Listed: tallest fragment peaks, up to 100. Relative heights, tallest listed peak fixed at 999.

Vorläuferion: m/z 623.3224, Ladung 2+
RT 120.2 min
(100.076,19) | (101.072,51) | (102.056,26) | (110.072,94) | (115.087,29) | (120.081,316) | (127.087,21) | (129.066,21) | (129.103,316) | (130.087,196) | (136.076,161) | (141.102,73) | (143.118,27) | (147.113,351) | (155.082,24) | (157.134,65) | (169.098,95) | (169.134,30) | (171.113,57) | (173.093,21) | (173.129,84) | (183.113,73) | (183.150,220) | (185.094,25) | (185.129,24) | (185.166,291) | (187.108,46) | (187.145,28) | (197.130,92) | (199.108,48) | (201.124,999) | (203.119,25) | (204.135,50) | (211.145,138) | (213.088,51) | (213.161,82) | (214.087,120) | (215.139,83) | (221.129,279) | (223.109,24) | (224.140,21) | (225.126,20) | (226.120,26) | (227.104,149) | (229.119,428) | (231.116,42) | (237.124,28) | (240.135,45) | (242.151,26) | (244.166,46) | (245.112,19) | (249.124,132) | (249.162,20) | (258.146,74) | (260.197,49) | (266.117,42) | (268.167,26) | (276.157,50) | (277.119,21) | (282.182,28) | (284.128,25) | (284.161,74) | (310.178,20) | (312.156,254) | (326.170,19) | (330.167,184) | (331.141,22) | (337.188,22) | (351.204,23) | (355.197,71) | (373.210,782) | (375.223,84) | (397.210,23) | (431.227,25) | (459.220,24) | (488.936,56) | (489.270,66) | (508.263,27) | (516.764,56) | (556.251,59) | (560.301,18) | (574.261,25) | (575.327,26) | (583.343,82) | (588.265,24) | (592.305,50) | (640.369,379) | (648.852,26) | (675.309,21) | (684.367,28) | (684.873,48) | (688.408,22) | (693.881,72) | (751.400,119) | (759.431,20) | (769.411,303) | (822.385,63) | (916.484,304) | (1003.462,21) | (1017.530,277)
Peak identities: 147.113 -> y1+ +K; 276.157 -> y2+ +E; 373.210 -> y3+ +P; 583.343 -> y5+ +PL; 640.369 -> y6+ +G; 769.411 -> y7+ +E; 916.484 -> y8+ +F; 1017.530 -> y9+ +T; 229.119 -> b2+ +N[Deamidated]L; 330.167 -> b3+ +T; 129.103 -> y1-H2O+; 130.087 -> y1-NH3+; 258.146 -> y2-H2O+; 355.197 -> y3-H2O+; 751.400 -> y7-H2O+; 312.156 -> b3-H2O+; 588.265 -> b5-H2O+; 201.124 -> a2+; 127.087 -> internal GP-CO; 155.082 -> internal GP; 183.150 -> internal PL-CO; 187.145 -> internal LT-CO; 197.130 -> internal LT-H2O; 199.108 -> internal PE-CO; 211.145 -> internal PL; 215.139 -> internal LT; 221.129 -> internal TF-CO; 227.104 -> internal PE; 231.116 -> internal TF-H2O; 249.124 -> internal TF; 268.167 -> internal GPL; 277.119 -> internal FE; 397.210 -> internal EGPL; 102.056 -> imm. E; 120.081 -> imm. F
Proposed peptides:
  N[Deamidated]LTFEGPLPEK [secure]
Chemical formula: C57H88N12O19
Theoretical neutral mass: 1244.6289 Da
Bond coverage: 8 of 10
Protein match: Sialate O-acetylesterase (SIAE, Q9HAT2)
Protein positions: 401-411
Protein's organism: Homo sapiens
Neutral mass: 1244.630 Da
Order taken from the database: N1-L2, P7-L8

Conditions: This sample is of Homo sapiens origin. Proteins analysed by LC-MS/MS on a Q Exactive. The sample: method: Q Exactive, LC-MS/MS. Digestion protease: trypsin. Fragmentation mode: HCD.